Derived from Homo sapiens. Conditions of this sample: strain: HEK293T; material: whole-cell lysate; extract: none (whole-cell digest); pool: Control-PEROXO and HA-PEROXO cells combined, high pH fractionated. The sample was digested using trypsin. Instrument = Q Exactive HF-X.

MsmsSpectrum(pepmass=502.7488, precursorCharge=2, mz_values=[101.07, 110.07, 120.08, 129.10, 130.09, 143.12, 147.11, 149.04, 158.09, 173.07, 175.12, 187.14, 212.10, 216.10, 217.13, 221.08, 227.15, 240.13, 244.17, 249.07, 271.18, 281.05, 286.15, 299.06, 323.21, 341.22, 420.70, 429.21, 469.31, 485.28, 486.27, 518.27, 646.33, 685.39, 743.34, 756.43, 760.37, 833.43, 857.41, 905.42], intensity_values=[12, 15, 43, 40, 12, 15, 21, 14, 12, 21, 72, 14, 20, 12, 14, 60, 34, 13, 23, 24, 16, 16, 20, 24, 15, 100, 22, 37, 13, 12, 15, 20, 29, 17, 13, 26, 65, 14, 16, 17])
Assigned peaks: 147.11 -> y1, 244.17 -> y2, 341.22 -> y3, 469.31 -> y4, 685.39 -> y6, 756.43 -> y7, 905.42 -> y8, 249.07 -> b2, 129.10 -> y1-H2O, 130.09 -> y1-NH3, 323.21 -> y3-H2O, 221.08 -> a2
Candidates:
* VC[Methylthio]ASEKPPK, secure, 99%
Calculated mass: 1003.4831 Da
Mass error: -0.0 ppm
Share of listed intensity explained: 37%
Bond coverage: 7 of 8
Protein's organism: Homo sapiens
Precursor neutral mass: 1003.483 Da